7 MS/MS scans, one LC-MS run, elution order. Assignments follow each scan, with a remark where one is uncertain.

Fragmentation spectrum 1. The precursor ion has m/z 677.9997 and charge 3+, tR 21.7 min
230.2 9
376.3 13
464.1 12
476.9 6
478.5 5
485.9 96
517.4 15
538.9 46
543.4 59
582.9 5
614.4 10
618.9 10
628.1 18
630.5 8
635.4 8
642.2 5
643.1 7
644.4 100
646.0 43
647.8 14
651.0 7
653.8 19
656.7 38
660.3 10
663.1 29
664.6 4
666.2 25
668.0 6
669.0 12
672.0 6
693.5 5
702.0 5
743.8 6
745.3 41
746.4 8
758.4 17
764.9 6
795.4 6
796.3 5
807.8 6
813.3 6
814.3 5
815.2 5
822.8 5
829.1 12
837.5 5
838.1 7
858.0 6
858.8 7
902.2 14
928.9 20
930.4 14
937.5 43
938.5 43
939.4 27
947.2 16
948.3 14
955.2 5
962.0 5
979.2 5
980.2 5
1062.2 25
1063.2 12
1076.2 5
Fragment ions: 376.3 [y_1 +K(+229.16)], 646.0 [y_4 +AAQ], 543.4 [y_9++], 644.4 [y_11++ +SD], 702.0 [y_12++ +D], 758.4 [y_13++ +I], 822.8 [y_14++ +E], 745.3 [b_5], 947.2 [b_7 +SD], 764.9 [b_14++], 829.1 [b_15++ +Q], 635.4 [y_11-H2O++], 672.0 [precursor-H2O+++], 746.4 [b_5 13C]
Possible sequences:
1. (+229.16)-SAEIDSDDTGGSAAQK(+229.16) + a sodium ion in place of a proton (+21.982 Da) (site open) 0.90

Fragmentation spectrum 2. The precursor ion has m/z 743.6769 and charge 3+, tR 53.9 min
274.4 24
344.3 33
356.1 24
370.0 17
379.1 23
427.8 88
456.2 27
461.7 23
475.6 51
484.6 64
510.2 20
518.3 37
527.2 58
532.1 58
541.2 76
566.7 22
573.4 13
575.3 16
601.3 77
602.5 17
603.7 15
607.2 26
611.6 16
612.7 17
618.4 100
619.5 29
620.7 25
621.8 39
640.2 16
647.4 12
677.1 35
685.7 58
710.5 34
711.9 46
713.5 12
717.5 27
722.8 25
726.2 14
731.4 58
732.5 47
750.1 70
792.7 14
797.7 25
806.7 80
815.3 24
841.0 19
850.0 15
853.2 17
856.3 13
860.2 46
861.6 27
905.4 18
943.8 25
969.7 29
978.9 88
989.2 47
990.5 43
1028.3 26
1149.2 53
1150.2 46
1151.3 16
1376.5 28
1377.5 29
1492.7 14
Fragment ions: 618.4 [y_5], 731.4 [y_6 +I], 860.2 [y_7 +E], 575.3 [y_9++ +C(+57.02)E], 1376.5 [y_12 +GGL], 815.3 [y_14++ +HN(+0.98)], 943.8 [y_16++ +PC(+57.02)], 344.3 [b_1 +(+229.16)-N], 601.3 [b_3 +PC(+57.02)], 370.0 [b_4++ +H], 853.2 [b_5 +N(+0.98)], 456.2 [b_6++ +G], 484.6 [b_7++ +G], 541.2 [b_8++ +L], 685.7 [b_10++ +C(+57.02)E], 750.1 [b_11++ +E], 806.7 [b_12++ +I], 850.0 [b_13++ +S], 978.9 [b_15++ +QE], 1028.3 [b_16++ +V], 841.0 [b_13-H2O++], 573.4 [a_3], 602.5 [b_3 13C], 619.5 [y_5 13C], 1377.5 [y_12 13C]
Possible sequences:
1. (+229.16)-NPC(+57.02)HN(+0.98)GGLC(+57.02)EEISQEVR 0.95
Modified residues: a TMT 6/10/11-plex tag on the N-terminus, carbamidomethylation on C3, deamidation on N5 and carbamidomethylation on C9 | Theoretical neutral mass: 2228.0153 Da

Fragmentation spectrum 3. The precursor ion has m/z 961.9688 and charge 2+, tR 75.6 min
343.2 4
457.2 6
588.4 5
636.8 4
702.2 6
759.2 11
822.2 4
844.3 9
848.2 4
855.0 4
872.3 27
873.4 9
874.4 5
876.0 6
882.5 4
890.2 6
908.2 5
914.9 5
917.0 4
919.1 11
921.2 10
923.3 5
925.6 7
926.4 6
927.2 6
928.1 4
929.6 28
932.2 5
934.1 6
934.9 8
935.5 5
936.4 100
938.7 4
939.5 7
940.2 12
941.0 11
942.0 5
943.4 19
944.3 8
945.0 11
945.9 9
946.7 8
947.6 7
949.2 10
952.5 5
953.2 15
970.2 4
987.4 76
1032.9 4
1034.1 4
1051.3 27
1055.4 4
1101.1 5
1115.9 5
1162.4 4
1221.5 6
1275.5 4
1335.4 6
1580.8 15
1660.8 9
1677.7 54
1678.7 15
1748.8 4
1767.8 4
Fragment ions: 822.2 [y_8], 936.4 [y_9 +N], 1051.3 [y_10 +N(+0.98)], 1221.5 [y_12 +GI], 1335.4 [y_13 +N], 1580.8 [y_15 +NM], 343.2 [b_1 +(+229.16)-I], 457.2 [b_2 +N], 588.4 [b_3 +M], 702.2 [b_4 +N], 759.2 [b_5 +G], 872.3 [b_6 +I], 987.4 [b_7 +N(+0.98)], 1275.5 [b_10 +NSS], 1677.7 [b_14], 1748.8 [b_15 +A], 970.2 [b_7-NH3], 1660.8 [b_14-NH3], 844.3 [a_6], 953.2 [precursor-H2O++], 873.4 [b_6 13C], 1678.7 [b_14 13C]
Possible sequences:
1. (+229.16)-INMNGIN(+0.98)NSSGMVDAR 0.99
Modified residues: a TMT 6/10/11-plex tag on the N-terminus and deamidation on N7 | Theoretical neutral mass: 1921.9189 Da

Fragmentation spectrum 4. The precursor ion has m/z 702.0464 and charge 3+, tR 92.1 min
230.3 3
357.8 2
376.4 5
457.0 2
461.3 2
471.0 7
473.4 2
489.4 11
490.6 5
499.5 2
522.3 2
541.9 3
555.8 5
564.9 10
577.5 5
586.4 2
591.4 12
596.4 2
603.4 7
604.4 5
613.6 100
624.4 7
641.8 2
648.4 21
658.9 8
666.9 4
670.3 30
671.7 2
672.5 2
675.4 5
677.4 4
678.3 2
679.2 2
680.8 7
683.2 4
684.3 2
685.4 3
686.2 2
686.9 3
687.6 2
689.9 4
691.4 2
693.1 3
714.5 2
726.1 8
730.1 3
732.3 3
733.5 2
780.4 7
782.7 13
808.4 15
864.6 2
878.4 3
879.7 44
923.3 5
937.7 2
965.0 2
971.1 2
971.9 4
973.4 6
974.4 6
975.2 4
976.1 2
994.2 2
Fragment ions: 376.4 [y_1 +K(+229.16)], 489.4 [y_2 +L], 879.7 [y_5 +FQD], 555.8 [b_8++], 613.6 [b_9++ +N(+0.98)], 808.4 [b_12++ +FQD], 586.4 [y_3-H2O]
Possible sequences:
1. (+229.16)-AC(+57.02)PRPEGLN(+0.98)FQDLK(+229.16) 0.98
Modified residues: a TMT 6/10/11-plex tag on the N-terminus, carbamidomethylation on C2, deamidation on N9 and a TMT 6/10/11-plex tag on K14 | Theoretical neutral mass: 2103.1189 Da

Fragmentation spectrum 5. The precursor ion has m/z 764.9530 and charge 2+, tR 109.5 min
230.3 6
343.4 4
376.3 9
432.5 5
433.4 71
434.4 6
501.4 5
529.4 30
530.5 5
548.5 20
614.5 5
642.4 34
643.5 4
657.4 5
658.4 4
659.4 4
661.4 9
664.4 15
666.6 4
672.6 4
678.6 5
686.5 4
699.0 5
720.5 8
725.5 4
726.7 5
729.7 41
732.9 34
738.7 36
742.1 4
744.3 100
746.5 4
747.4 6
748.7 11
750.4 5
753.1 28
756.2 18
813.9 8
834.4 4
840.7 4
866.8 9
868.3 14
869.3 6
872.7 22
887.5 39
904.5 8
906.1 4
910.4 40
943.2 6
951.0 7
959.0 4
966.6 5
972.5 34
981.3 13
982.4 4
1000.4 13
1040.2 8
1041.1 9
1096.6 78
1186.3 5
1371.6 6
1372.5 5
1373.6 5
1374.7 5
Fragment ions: 376.3 [y_1 +K(+229.16)], 433.4 [y_2 +G], 548.5 [y_3 +N(+0.98)], 661.4 [y_4 +I], 887.5 [y_6 +PE], 1000.4 [y_7 +L], 343.4 [b_1 +(+229.16)-L], 529.4 [b_3 +GE], 642.4 [b_4 +L], 868.3 [b_6 +PE], 981.3 [b_7 +I], 1096.6 [b_8 +N(+0.98)], 501.4 [a_3], 614.5 [a_4], 756.2 [precursor-H2O++], 434.4 [y_2 13C], 530.5 [b_3 13C], 869.3 [b_6 13C], 982.4 [b_7 13C]
Possible sequences:
1. (+229.16)-LGELPEIN(+0.98)GK(+229.16) 0.99
Modified residues: a TMT 6/10/11-plex tag on the N-terminus, deamidation on N8 and a TMT 6/10/11-plex tag on K10 | Theoretical neutral mass: 1527.8914 Da

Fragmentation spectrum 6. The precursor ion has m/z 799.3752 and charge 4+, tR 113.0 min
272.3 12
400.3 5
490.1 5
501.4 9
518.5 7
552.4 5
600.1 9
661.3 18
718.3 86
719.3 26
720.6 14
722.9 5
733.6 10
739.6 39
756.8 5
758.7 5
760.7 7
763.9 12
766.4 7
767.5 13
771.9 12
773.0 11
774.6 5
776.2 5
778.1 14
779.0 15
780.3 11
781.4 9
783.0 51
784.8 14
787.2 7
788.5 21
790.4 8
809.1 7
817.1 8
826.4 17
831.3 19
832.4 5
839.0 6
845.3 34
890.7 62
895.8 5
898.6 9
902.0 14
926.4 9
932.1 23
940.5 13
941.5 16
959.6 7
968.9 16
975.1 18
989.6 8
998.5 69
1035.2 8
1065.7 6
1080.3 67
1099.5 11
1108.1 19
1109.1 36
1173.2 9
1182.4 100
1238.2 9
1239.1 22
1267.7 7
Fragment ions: 272.3 [y_2 +PR], 400.3 [y_3 +Q], 501.4 [y_4 +T], 661.3 [y_5 +C(+57.02)], 718.3 [y_6 +G], 831.3 [y_7 +I], 518.5 [y_9++ +GM(+15.99)], 600.1 [y_10++ +Y], 774.6 [b_5], 1065.7 [b_7 +QY], 722.9 [b_10++ +LHE], 890.7 [b_13++ +DGY], 998.5 [b_15++ +TD], 1080.3 [b_16++ +Y], 1182.4 [b_18++ +GM(+15.99)], 1239.1 [b_19++ +I], 932.1 [b_14-H2O++], 989.6 [b_15-H2O++], 1099.5 [b_17-H2O++], 1173.2 [b_18-H2O++], 780.3 [b_11++ or y_13-H2O++], 719.3 [y_6 13C], 832.4 [y_7 13C]
Possible sequences:
1. (+229.16)-TTQLTQYLHEDGYTDYGM(+15.99)IGC(+57.02)TQPR isolated at M+1 0.98
Modified residues: a TMT 6/10/11-plex tag on the N-terminus, oxidation on M18 and carbamidomethylation on C21 | Theoretical neutral mass: 3192.4695 Da

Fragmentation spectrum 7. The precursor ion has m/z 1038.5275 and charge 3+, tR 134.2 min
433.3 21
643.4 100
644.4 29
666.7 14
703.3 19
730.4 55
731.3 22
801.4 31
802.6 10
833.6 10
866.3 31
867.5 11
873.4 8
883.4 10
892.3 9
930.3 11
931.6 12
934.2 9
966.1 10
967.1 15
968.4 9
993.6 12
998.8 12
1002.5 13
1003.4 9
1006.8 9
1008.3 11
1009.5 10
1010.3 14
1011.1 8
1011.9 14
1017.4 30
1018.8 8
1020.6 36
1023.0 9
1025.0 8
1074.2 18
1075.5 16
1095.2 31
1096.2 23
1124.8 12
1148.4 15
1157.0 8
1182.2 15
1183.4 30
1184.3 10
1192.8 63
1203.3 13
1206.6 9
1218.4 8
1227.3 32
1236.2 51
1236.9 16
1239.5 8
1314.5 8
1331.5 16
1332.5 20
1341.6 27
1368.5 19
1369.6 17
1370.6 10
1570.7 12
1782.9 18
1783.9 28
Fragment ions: 643.4 [y_4], 730.4 [y_5 +S], 801.4 [y_6 +A], 930.3 [y_7 +E], 1017.4 [y_8 +S], 1331.5 [y_11 +QEG], 873.4 [y_15++], 1010.3 [y_18++ +SGE], 1074.2 [y_19++ +Q], 1124.8 [y_20++ +T], 703.3 [b_4], 866.3 [b_5 +Y], 1239.5 [b_9], 1368.5 [b_10 +E], 1570.7 [b_12 +N(+0.98)S], 1782.9 [b_14 +LV], 892.3 [b_14++], 1020.6 [b_16++ +QE], 1157.0 [b_19++ +GSE], 1192.8 [b_20++ +A], 1236.2 [b_21++ +S], 1183.4 [b_20-H2O++], 644.4 [y_4 13C], 731.3 [y_5 13C], 802.6 [y_6 13C], 867.5 [b_5 13C]
Possible sequences:
1. (+229.16)-IC(+57.02)SIYTQSGEN(+0.98)SLVQEGSEASPIGK(+229.16) 0.75
2. (+229.16)-IC(+57.02)SIYTQ(+0.98)SGENSLVQEGSEASPIGK(+229.16) 0.15
3. anything else 0.10
These differ only in where the modification sits.

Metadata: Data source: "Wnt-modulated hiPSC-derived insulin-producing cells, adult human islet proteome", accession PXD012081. Sampled organism(s): Homo sapiens. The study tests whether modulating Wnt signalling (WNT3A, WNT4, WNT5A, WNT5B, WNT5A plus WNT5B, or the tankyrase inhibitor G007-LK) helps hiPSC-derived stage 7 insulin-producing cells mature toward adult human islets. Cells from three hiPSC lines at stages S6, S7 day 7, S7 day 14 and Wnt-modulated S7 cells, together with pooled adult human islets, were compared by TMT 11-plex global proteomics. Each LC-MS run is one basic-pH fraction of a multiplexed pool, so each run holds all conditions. The sample: run type: fraction series; material: hiPSC-derived pancreatic endocrine cells and adult pancreatic islets (mixed in TMT pool); extract: basic pH reversed-phase peptide fraction. The digesting enzyme was trypsin. Instrument = Orbitrap Fusion; fragmentation = CID. Expect fragment mass errors of up to 0.5 m/z.